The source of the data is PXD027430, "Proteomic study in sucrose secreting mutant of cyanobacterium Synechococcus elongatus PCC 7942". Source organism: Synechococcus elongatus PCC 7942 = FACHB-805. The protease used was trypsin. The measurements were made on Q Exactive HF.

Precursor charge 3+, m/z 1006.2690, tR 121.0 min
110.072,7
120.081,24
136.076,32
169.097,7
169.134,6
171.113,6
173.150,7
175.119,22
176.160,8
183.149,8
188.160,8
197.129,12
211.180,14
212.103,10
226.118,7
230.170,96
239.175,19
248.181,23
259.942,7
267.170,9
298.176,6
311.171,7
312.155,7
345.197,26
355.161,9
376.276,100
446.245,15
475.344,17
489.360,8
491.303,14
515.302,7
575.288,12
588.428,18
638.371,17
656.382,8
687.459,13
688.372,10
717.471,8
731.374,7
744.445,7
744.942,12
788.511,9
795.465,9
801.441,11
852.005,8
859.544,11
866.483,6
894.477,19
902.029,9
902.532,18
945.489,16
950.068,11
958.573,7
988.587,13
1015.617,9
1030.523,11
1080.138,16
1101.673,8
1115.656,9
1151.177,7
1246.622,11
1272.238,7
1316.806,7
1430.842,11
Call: (tmt)-TDEILESLK(tmt)TLTLLEAAELVK(tmt) (confidence 98%)
PTMs: a TMT 6/10/11-plex tag on the N-terminus, a TMT 6/10/11-plex tag on K9 and a TMT 6/10/11-plex tag on K21 | Mass error: -2.5 ppm | Share of listed intensity explained: 41% | Source protein: Large ribosomal subunit protein bL12 (rplL, Q31QK6) | Precursor neutral mass: 3015.785 Da | Order not fixed by the main ion series: T1-D2, L5-K9, T10-T12
Fragment ions: 376.276: y1, 475.344: y2, 588.428: y3, 717.471: y4, 788.511: y5, 859.544: y6, 988.587: y7, 1101.673: y8, 446.245: b2, 575.288: b3, 688.372: b4, 744.445: b9 2+, 902.029: b12 2+, 958.573: b13 2+, 230.170: cleaved tag, 744.942: b9 2+ iso1, 902.532: b12 2+ iso1